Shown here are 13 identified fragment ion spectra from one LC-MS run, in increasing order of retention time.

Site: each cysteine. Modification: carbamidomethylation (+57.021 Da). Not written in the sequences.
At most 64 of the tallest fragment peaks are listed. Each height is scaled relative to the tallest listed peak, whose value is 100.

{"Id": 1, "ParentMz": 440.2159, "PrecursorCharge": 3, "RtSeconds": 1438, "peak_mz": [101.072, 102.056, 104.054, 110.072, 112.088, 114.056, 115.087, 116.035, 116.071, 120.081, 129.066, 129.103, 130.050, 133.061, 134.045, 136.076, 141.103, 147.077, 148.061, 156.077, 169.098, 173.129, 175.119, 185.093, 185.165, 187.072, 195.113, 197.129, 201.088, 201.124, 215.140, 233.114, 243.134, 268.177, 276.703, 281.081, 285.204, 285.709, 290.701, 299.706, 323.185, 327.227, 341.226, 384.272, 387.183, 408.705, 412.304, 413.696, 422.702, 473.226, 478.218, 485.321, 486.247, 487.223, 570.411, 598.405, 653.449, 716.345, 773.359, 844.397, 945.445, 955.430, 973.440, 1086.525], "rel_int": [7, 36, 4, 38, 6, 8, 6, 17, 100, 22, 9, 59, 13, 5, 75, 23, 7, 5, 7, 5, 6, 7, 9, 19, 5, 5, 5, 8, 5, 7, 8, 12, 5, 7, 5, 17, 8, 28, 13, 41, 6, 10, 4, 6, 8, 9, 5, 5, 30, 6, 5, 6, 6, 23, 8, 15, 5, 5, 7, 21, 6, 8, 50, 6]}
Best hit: KGHYTEGAELVD, near certain, 99%
Fragment ions: 102.056: imm(E), 110.072: imm(H), 116.035: y1-H2O, 134.045: y1, 136.076: imm(Y), 169.098: b2-NH3, 233.114: y2, 323.185: b3, 387.183: b7++, 413.696: b8-H2O++, 422.702: b8++, 478.218: b9-H2O++, 486.247: b4, 487.223: b9++, 716.345: b6, 773.359: b7, 844.397: b8, 945.445: a9, 955.430: b9-H2O, 973.440: b9, 1086.525: b10

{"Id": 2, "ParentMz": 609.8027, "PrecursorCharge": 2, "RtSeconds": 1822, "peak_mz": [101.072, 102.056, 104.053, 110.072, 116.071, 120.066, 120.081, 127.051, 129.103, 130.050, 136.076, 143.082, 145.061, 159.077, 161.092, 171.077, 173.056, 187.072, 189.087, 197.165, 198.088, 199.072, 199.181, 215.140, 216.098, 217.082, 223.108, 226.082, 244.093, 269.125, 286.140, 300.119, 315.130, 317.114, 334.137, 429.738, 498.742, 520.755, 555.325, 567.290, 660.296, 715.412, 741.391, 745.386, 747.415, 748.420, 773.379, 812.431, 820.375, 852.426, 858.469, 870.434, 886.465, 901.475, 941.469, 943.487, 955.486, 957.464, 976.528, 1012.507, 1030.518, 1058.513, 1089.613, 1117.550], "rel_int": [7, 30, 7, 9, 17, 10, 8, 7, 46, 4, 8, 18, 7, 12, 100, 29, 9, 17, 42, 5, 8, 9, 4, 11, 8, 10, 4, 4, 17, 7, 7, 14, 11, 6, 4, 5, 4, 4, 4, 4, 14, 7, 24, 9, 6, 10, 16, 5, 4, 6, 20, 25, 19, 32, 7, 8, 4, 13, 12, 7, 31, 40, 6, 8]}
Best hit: TSEGERLIGDAA, near certain, 99%
Fragment ions: 102.056: imm(E), 143.082: y2-H2O, 145.061: int(GD-CO), 159.077: int(EG-CO), 161.092: y2, 171.077: b2-H2O, 173.056: int(GD), 187.072: int(EG), 189.087: b2, 199.072: int(SE-H2O), 217.082: int(SE), 244.093: int(GDA), 286.140: int(IGD), 300.119: b3-H2O, 315.130: y4-H2O, 520.755: b10-H2O++, 660.296: b6, 715.412: y7, 745.386: a7, 773.379: b7, 858.469: a8, 886.465: b8, 901.475: y9, 943.487: b9, 1012.507: y10-H2O, 1030.518: y10, 1058.513: b10, 1117.550: y11

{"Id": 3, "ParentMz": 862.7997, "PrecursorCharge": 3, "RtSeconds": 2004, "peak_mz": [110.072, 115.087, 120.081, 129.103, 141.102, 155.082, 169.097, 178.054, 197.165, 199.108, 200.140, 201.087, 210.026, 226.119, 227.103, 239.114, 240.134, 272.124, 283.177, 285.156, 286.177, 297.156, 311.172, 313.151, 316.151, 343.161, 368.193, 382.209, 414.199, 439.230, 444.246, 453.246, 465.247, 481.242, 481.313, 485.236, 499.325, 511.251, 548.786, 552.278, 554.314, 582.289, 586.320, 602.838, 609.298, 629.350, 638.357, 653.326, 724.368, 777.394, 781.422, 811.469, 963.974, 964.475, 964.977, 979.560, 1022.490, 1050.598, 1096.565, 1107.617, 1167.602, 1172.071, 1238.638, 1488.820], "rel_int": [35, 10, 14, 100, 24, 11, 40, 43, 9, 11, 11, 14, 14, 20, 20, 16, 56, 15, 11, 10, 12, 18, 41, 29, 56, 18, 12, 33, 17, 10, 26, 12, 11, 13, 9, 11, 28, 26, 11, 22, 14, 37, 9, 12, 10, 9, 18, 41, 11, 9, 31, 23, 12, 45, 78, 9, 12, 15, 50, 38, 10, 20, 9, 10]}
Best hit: KLASVPSGAPAAGPAAAAPAAAAEAAKPEA at M+2, very likely, 90%
Fragment ions: 201.087: y2-H2O, 226.119: int(GAP), 240.134: int(APA), 272.124: int(AAE), 285.156: int(AAAA), 297.156: int(GAPA), 311.172: int(APAA), 313.151: int(PSGA), 316.151: y3, 343.161: int(AAAE), 382.209: int(PAAAA), 444.246: y4, 465.247: int(PAAGPA), 481.242: int(PSGAPA), 481.313: b5-H2O, 499.325: b5, 511.251: int(PAAAAE), 548.786: y12++, 554.314: b13++, 586.320: y6, 602.838: b14++, 629.350: b15-H2O++, 638.357: b15++, 811.469: b9, 979.560: b11, 1050.598: b12, 1096.565: y12, 1107.617: b13, 1167.602: y13, 1238.638: y14, 1488.820: b18

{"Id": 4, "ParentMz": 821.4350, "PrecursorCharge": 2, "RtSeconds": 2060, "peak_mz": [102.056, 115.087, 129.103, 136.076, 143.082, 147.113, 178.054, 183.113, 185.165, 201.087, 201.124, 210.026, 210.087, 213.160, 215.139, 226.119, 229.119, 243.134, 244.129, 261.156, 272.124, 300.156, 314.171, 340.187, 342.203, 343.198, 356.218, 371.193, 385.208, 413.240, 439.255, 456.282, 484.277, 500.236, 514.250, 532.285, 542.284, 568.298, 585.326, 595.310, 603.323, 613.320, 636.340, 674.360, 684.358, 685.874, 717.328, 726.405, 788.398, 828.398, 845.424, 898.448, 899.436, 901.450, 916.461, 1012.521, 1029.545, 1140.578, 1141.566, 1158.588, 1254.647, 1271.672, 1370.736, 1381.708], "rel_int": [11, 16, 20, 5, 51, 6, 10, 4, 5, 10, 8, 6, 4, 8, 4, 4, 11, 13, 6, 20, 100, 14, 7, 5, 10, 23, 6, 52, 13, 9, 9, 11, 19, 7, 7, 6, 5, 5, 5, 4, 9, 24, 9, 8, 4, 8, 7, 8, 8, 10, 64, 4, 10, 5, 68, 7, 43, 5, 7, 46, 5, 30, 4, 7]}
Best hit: AAEVLELAGNAARDNK, near certain, 99%
Fragment ions: 102.056: imm(E), 115.087: a2, 129.103: y1-H2O, 143.082: b2, 147.113: y1, 185.165: int(VL-CO), 201.087: int(AE), 201.124: int(EV-CO), 213.160: int(VL), 215.139: int(LE-CO), 229.119: int(EV), 243.134: int(LE), 244.129: a3, 261.156: y2, 272.124: b3, 300.156: int(AEV), 314.171: int(ELA), 342.203: int(EVL), 343.198: a4, 356.218: int(LEL), 371.193: b4, 413.240: int(AEVL), 456.282: a5, 484.277: b5, 532.285: y4, 585.326: a6, 595.310: b6-H2O, 603.323: y5, 613.320: b6, 636.340: y12++, 674.360: y6, 685.874: y13++, 726.405: b7, 788.398: y7, 828.398: y8-NH3, 845.424: y8, 898.448: y9-H2O, 899.436: y9-NH3, 916.461: y9, 1012.521: y10-NH3, 1029.545: y10, 1140.578: y11-H2O, 1141.566: y11-NH3, 1158.588: y11, 1254.647: y12-NH3, 1271.672: y12, 1370.736: y13, 1381.708: b14

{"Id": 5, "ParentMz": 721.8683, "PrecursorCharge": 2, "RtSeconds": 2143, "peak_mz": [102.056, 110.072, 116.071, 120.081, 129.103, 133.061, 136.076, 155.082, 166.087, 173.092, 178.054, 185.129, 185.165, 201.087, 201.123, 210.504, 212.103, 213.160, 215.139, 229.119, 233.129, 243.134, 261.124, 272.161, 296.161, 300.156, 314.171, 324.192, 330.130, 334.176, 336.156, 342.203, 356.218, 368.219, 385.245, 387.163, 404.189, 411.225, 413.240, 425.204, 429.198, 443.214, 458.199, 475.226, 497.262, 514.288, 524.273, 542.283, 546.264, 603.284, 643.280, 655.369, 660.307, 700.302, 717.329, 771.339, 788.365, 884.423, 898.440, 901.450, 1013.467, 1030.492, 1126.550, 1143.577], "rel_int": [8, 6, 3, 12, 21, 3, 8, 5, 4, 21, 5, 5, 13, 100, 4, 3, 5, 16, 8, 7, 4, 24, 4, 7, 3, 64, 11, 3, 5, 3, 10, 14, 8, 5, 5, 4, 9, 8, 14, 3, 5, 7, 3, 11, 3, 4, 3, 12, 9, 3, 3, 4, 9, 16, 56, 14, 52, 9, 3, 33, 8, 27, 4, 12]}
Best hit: AEVLELAGNAARDN, near certain, 99%
Fragment ions: 102.056: imm(E), 133.061: y1, 173.092: a2, 185.129: int(LA), 185.165: int(VL-CO), 201.087: b2, 201.123: int(EV-CO), 213.160: int(VL), 215.139: int(LE-CO), 229.119: int(EV), 243.134: int(LE), 272.161: a3, 296.161: int(ELA-H2O), 300.156: b3, 314.171: int(ELA), 324.192: int(EVL-H2O), 342.203: int(EVL), 356.218: int(LEL), 385.245: a4, 387.163: y3-NH3, 404.189: y3, 413.240: b4, 458.199: y4-NH3, 475.226: y4, 514.288: a5, 524.273: b5-H2O, 542.283: b5, 546.264: y5, 643.280: y6-NH3, 655.369: b6, 660.307: y6, 700.302: y7-NH3, 717.329: y7, 771.339: y8-NH3, 788.365: y8, 884.423: y9-NH3, 901.450: y9, 1013.467: y10-NH3, 1030.492: y10, 1126.550: y11-NH3, 1143.577: y11

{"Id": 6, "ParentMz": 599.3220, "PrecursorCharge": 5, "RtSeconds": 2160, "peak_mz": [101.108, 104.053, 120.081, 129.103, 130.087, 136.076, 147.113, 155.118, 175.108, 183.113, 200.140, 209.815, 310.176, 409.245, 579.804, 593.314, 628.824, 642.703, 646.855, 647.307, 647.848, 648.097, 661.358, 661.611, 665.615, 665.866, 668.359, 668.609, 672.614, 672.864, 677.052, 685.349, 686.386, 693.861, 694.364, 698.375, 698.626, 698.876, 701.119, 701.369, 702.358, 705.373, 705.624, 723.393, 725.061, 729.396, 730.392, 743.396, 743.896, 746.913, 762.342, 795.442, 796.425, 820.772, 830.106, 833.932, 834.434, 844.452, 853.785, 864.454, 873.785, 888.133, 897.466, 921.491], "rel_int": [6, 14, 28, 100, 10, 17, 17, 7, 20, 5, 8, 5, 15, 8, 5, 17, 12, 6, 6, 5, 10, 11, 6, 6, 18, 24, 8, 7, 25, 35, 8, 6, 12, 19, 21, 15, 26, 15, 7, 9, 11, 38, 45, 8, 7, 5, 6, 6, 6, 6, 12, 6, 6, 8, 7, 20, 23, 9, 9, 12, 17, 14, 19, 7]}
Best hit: KAGFAGDDAPRAVFPSIVGRPRHQGVMVG, very likely, 90%
Fragment ions: 101.108: a1, 104.053: imm(M), 120.081: imm(F), 175.108: y2, 183.113: b2-NH3, 200.140: b2, 628.824: b13++, 646.855: y12++, 702.358: b14++, 746.913: y14++, 762.342: b8, 795.442: y15++, 844.452: b24+++

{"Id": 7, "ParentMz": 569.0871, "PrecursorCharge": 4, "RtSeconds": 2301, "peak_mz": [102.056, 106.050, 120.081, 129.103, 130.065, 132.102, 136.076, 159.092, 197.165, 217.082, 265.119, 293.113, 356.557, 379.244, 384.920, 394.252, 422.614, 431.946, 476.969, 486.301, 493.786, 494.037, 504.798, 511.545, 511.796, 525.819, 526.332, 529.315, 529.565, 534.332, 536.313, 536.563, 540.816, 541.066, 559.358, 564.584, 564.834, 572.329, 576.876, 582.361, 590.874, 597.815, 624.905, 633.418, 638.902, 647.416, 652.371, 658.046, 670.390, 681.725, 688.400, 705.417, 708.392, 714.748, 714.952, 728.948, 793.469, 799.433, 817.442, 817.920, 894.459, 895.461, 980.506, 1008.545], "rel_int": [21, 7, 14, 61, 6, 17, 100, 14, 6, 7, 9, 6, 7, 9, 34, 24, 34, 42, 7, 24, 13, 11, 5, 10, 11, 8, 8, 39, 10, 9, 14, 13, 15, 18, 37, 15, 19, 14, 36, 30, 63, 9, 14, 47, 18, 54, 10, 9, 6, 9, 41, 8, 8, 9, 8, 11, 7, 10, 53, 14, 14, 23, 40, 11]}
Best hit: RRGGVKRISGLIYEETRAVL, very likely, 90%
Fragment ions: 102.056: imm(E), 132.102: y1, 136.076: imm(Y), 265.119: int(YE-CO), 293.113: int(YE), 356.557: b10+++, 394.252: b11+++, 431.946: b12+++, 486.301: b13+++, 525.819: b10-NH3++, 529.315: b14+++, 534.332: b10++, 559.358: y5, 564.584: prec-H2O++++, 564.834: prec-NH3++++, 572.329: b15+++, 582.361: b11-NH3++, 590.874: b11++, 638.902: b12-NH3++, 647.416: b12++, 658.046: b17+++, 670.390: y6-H2O, 681.725: b18+++, 688.400: y6, 714.748: b19+++, 728.948: b13++, 793.469: b14++, 799.433: y7-H2O, 817.442: y7, 980.506: y8

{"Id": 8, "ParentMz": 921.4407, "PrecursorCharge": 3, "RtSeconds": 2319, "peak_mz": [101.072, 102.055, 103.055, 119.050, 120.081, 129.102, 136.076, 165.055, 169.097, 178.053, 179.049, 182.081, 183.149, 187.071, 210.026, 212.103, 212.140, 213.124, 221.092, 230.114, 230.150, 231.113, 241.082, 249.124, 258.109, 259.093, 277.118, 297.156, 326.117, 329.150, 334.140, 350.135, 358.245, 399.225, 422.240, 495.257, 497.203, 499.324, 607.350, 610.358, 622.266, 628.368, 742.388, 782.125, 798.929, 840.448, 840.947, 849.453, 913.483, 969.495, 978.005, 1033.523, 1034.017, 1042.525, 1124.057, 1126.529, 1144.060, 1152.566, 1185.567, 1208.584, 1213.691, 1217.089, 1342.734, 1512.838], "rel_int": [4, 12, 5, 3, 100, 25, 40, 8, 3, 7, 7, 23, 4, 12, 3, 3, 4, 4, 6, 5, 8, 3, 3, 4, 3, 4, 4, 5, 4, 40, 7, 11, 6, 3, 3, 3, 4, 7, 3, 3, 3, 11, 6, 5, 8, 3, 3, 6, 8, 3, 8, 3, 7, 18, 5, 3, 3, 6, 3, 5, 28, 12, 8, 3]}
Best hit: KTKPIWTRNQDDITQEEYGEFY at M+1, near certain, 99%
Fragment ions: 101.072: imm(Q), 102.055: imm(E), 120.081: imm(F), 136.076: imm(Y), 182.081: y1, 187.071: int(GE), 212.103: int(TQ-H2O), 212.140: b2-H2O, 213.124: b2-NH3, 221.092: int(YG), 230.114: int(TQ), 230.150: b2, 241.082: int(EE-H2O), 249.124: int(EF-CO), 258.109: int(QE), 259.093: int(EE), 277.118: int(EF), 329.150: y2, 334.140: int(GEF), 350.135: int(EYG), 358.245: b3, 497.203: y4-H2O, 742.388: b12++, 798.929: b13++, 840.448: b14-H2O++, 840.947: b14-NH3++, 849.453: b14++, 913.483: b15++, 969.495: b16-NH3++, 978.005: b16++, 1033.523: b17-H2O++, 1034.017: b17-NH3++, 1042.525: b17++, 1124.057: b18++, 1144.060: b19-NH3++, 1152.566: b19++, 1208.584: b20-NH3++, 1217.089: b20++

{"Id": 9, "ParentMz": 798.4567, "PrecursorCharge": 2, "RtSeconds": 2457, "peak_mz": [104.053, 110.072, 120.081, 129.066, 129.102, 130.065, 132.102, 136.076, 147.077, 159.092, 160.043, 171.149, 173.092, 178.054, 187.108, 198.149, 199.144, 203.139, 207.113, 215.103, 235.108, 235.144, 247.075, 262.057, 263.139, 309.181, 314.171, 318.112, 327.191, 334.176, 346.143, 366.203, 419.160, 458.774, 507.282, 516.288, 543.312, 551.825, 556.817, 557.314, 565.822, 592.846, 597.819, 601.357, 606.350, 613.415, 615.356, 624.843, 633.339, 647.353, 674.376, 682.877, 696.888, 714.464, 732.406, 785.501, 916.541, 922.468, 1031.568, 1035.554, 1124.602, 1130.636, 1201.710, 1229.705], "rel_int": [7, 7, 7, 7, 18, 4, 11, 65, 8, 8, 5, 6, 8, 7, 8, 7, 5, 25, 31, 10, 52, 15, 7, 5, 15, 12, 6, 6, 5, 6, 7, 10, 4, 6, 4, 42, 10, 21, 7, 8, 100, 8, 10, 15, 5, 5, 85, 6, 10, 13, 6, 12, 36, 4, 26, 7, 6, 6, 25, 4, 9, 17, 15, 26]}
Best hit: KRKTVTAMDVVYAL at M+1, near certain, 99%
Fragment ions: 104.053: imm(M), 132.102: y1, 136.076: imm(Y), 171.149: int(VV-CO), 173.092: int(TA), 187.108: int(DV-CO), 199.144: int(VV), 203.139: y2, 207.113: int(YA-CO), 215.103: int(DV), 235.108: int(YA), 235.144: int(VY-CO), 247.075: int(MD), 263.139: int(VY), 314.171: int(DVV), 318.112: int(AMD), 334.176: int(VYA), 346.143: int(MDV), 366.203: y3, 419.160: int(TAMD), 458.774: b8++, 507.282: b9-H2O++, 516.288: b9++, 556.817: b10-H2O++, 557.314: b10-NH3++, 565.822: b10++, 606.350: b11-H2O++, 613.415: b5, 615.356: b11++, 696.888: b12++, 714.464: b6, 732.406: b13++, 785.501: b7, 916.541: b8, 1031.568: b9, 1130.636: b10, 1201.710: a11, 1229.705: b11

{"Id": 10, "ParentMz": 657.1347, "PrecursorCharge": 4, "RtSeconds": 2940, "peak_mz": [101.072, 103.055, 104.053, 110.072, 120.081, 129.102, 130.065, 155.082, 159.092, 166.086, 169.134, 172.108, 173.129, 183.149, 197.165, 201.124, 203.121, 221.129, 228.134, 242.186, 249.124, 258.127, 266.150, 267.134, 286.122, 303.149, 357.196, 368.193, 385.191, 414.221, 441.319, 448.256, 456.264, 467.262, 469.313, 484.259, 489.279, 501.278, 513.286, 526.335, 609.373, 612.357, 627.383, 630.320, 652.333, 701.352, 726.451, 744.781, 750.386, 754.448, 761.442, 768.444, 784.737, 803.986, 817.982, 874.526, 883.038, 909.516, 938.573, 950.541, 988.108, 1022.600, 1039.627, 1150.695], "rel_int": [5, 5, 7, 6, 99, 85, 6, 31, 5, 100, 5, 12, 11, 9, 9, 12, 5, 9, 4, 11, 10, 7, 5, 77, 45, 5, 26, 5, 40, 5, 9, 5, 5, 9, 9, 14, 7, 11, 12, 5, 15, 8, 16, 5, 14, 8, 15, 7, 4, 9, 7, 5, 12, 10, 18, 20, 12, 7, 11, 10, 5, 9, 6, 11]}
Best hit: KIGGIGTVPVGRVETGILKPGMVVTF, very likely, 90%
Fragment ions: 104.053: imm(M), 120.081: imm(F), 155.082: int(PG), 166.086: y1, 173.129: int(TV-CO), 201.124: int(TV), 228.134: int(IGG), 242.186: b2, 249.124: y2-H2O, 267.134: y2, 286.122: int(PGM), 385.191: int(PGMV), 414.221: int(KPGM), 441.319: a5, 469.313: b5, 484.259: int(PGMVV), 526.335: b6, 609.373: b7-H2O, 627.383: b7, 726.451: b8, 750.386: y7, 761.442: b16++, 817.982: b17++, 874.526: b18++, 938.573: b19++, 950.541: y18++

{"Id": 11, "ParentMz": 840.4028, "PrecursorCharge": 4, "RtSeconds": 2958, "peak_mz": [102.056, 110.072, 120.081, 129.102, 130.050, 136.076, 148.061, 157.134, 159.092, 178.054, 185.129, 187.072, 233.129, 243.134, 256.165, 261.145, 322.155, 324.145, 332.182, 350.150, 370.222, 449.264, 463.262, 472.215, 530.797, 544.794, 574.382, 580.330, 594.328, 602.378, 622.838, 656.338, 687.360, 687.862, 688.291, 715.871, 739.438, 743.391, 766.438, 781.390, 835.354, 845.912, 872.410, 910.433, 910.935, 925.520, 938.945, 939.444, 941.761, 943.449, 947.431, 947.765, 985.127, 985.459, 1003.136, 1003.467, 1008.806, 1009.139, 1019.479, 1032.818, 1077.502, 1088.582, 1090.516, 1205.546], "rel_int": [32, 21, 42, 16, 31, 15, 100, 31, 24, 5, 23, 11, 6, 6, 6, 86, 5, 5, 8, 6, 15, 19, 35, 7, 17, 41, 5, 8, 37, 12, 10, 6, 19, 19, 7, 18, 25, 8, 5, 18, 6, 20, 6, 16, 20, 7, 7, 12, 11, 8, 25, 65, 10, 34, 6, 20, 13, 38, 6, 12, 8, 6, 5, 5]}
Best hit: KRAFVHWYVGEGMEEGEFSEAREDLAALE at M+3, near certain, 99%
Fragment ions: 102.056: imm(E), 110.072: imm(H), 120.081: imm(F), 130.050: y1-H2O, 136.076: imm(Y), 148.061: y1, 157.134: int(LA-CO), 159.092: imm(W), 185.129: int(LA), 187.072: int(GE), 243.134: y2-H2O, 256.165: int(LAA), 261.145: y2, 322.155: int(WY-CO), 324.145: int(HW), 332.182: y3, 350.150: int(WY), 370.222: b6++, 463.262: b7++, 472.215: int(ARED), 544.794: b8++, 574.382: a5, 594.328: b9++, 602.378: b5, 622.838: b10++, 687.360: b11++, 687.862: b11++ M+1, 715.871: b12++, 739.438: b6, 781.390: b13++, 845.912: b14++, 910.433: b15++, 910.935: b15++ M+1, 925.520: b7, 938.945: b16++, 939.444: b16++ M+1, 947.431: b24+++, 947.765: b24+++ M+1, 985.127: b25+++, 985.459: b25+++ M+1, 1003.467: b17++, 1008.806: b26+++, 1009.139: b26+++ M+1, 1088.582: b8

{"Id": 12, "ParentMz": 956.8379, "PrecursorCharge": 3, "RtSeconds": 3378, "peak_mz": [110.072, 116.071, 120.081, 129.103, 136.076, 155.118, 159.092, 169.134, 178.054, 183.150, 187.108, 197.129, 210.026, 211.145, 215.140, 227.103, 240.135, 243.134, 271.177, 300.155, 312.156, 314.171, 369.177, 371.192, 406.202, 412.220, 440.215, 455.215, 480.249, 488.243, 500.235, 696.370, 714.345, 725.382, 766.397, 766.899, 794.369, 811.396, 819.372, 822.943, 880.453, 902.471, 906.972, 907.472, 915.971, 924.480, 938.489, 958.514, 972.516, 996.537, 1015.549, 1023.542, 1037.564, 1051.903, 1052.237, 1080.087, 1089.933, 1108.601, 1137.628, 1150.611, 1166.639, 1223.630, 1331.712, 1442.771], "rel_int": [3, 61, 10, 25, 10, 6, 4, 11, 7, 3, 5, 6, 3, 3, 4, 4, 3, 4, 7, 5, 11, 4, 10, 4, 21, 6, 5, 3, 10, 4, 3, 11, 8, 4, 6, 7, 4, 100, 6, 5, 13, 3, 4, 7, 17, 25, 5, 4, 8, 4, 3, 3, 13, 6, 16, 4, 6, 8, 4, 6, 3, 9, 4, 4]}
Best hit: KEETTTEGKTLIEALDAIIPPERPTD at M+1, very likely, 90%
Fragment ions: 183.150: int(IP-CO), 197.129: int(TL-H2O), 211.145: int(IP), 215.140: int(TL), 227.103: int(PE), 240.135: b2-H2O, 243.134: int(IE), 300.155: int(ALD), 314.171: int(IEA), 369.177: b3-H2O, 371.192: int(ALDA), 406.202: y7++, 714.345: y6, 766.397: b14++, 766.899: b14++ M+1, 794.369: y7-NH3, 811.396: y7, 819.372: b7, 822.943: b15++, 880.453: b16++, 906.972: b17-H2O++, 907.472: b17-H2O++ M+1, 915.971: b17++, 924.480: y8, 972.516: b18++, 1037.564: y9, 1108.601: y10, 1223.630: y11, 1331.712: b12

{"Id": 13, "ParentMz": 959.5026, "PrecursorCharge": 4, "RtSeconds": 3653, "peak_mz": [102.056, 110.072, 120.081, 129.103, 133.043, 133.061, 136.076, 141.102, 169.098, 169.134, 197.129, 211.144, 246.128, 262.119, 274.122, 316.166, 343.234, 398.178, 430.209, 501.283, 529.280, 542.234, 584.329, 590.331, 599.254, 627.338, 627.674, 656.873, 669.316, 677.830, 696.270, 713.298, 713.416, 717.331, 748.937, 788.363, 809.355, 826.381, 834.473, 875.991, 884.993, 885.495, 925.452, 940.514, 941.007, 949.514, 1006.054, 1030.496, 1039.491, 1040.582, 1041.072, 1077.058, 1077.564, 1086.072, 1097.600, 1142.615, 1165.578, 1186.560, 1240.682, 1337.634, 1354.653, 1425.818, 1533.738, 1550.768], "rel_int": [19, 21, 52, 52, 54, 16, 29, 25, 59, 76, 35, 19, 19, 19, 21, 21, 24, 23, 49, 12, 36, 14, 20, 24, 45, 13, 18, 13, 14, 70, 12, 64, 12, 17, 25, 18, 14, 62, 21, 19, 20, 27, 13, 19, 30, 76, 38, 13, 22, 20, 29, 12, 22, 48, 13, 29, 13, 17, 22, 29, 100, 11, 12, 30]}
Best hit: KTIPLYLHFAQLAGNTEICLPVPAFNVLNGGSHAGN at M+1, near certain, 99%
Fragment ions: 102.056: imm(E), 110.072: imm(H), 120.081: imm(F), 133.043: imm(C(cam)), 133.061: y1, 136.076: imm(Y), 141.102: int(PA-CO), 169.098: int(PA), 169.134: int(PV-CO), 197.129: int(PV), 211.144: int(IP), 246.128: int(IC-CO), 262.119: int(FN), 274.122: int(IC), 316.166: int(PAF), 343.234: b3, 398.178: y4, 430.209: int(PAFN), 529.280: int(PAFNV), 542.234: y6, 584.329: b10-NH3++, 590.331: b16+++, 599.254: y7, 656.873: b11++, 669.316: y14-NH3++, 677.830: y14++, 696.270: y8-NH3, 713.298: y8, 713.416: b12++, 748.937: b13++, 809.355: y9-NH3, 826.381: y9, 834.473: b15++, 875.991: b16-H2O++, 884.993: b16++, 885.495: b16++ M+1, 925.452: y10, 940.514: b17-H2O++, 941.007: b17-NH3++, 949.514: b17++, 1006.054: b18++, 1039.491: y11, 1077.058: b19-H2O++, 1077.564: b19-NH3++, 1086.072: b19++, 1142.615: b20++, 1186.560: y12, 1240.682: b22++, 1337.634: y14-NH3, 1354.653: y14, 1425.818: b12, 1533.738: y16-NH3, 1550.768: y16

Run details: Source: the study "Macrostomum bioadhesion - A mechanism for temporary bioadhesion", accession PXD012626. Species of origin: Macrostomum lignano. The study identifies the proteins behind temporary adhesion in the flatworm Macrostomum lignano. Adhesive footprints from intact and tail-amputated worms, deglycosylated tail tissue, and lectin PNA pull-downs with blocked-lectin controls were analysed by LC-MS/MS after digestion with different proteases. Sample conditions: strain: DV1; material: tail tissue; extract: deglycosylated. The peptides result from digestion with Lys-N. Acquisition: HCD on Q Exactive.